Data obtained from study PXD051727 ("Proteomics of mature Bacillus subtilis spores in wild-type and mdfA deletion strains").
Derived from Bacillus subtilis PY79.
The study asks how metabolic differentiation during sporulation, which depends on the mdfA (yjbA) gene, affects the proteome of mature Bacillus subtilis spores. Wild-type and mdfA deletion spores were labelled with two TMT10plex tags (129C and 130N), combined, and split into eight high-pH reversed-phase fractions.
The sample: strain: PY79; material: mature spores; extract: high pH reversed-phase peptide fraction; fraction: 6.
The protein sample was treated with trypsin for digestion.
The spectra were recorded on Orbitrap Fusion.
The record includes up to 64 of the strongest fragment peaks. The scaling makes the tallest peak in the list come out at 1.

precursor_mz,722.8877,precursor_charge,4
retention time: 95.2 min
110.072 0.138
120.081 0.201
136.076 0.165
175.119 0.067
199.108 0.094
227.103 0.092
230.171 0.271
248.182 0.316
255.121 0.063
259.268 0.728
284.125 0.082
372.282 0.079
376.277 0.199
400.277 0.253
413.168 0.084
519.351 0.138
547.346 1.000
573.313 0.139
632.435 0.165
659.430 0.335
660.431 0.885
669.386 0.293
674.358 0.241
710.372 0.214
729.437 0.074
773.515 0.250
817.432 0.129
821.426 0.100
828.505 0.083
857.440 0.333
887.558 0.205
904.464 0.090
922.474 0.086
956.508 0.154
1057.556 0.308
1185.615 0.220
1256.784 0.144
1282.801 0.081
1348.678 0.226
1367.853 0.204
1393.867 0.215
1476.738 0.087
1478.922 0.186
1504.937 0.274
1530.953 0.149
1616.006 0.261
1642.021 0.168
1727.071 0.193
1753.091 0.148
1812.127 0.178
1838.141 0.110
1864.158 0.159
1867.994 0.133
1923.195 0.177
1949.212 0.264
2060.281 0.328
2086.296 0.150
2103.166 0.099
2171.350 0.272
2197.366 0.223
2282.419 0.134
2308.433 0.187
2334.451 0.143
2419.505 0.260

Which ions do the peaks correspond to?
547.346	b3+
660.431	b4+
857.440	y7+
1057.556	y9+
230.171	intact tag
400.277	b2+
773.515	b5+
1348.678	y11+
1185.615	y10+
710.372	y6+
887.558	b6+
120.081	Imm-F
136.076	Imm-Y
632.435	a4+
956.508	y8+
573.313	y5+
110.072	Imm-H
519.351	a3+
1476.738	y12+
413.168	int. PEGE
284.125	int. PEG
372.282	a2+
175.119	y1+

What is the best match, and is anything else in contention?
[TMT6plex]-GLFIINPEGELQYQTVFHNNIGR 99%

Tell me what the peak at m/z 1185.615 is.
The m/z 1185.615 peak is y10+, meaning the last 10 residues (QTVFHNNIGR), charge 1+.

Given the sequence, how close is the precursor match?
That is an error of +1.2 ppm, since the calculated m/z is 722.8869.

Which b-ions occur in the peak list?
b2, b3, b4, b5 and b6.

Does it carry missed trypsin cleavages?
No.